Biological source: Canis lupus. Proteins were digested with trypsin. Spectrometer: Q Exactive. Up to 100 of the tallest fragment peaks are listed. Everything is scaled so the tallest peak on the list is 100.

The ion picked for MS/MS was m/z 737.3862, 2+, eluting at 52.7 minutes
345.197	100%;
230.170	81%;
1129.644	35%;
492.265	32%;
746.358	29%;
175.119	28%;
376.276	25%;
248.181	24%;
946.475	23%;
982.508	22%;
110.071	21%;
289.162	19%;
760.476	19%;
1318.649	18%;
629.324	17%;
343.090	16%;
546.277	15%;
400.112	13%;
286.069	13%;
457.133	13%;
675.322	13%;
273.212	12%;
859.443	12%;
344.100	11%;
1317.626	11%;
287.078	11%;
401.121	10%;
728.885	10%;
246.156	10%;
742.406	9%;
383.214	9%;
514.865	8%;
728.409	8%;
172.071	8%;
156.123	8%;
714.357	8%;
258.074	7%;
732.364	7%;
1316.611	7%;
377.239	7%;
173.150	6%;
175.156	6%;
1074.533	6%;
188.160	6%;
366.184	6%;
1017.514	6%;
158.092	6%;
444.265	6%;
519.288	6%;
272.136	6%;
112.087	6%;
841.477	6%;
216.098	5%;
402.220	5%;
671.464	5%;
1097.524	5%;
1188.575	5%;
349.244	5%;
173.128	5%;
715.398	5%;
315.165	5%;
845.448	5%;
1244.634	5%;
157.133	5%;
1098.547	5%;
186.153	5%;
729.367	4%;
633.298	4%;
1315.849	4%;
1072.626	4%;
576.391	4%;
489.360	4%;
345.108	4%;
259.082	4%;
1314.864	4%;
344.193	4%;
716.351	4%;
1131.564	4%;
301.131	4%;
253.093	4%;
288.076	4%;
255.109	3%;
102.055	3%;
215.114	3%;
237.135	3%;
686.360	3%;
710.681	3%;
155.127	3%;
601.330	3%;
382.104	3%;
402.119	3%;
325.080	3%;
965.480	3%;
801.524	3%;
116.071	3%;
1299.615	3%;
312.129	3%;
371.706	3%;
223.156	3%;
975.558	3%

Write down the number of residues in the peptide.
Its length is 10 residues.

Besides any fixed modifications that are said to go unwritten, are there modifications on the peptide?
Yes, list a TMT 6/10/11-plex tag on the N-terminus.

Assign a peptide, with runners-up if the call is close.
[+229.1629]-FDHIVTNENR (99%)

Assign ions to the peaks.
230.170 is whole tag, 492.265 is b2, 175.119 is y1, 982.508 is y8, 110.071 is immonium H, 289.162 is y2, 629.324 is b3, 742.406 is b4, 714.357 is y6-H2O, 732.364 is y6, 377.239 is b1, 158.092 is y1-NH3, 272.136 is y2-NH3, 112.087 is immonium R-NH3, 841.477 is b5, 1097.524 is y9, 349.244 is a1, 315.165 is internal VTN, 845.448 is y7, 633.298 is y5, 102.055 is immonium E, 601.330 is a3, 965.480 is y8-NH3

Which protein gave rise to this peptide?
Adiponectin A (C1QB, J9P1G2), residues 139 to 148.

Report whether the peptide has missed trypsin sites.
None.

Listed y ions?
y1, y2, y5, y6, y7, y8 and y9.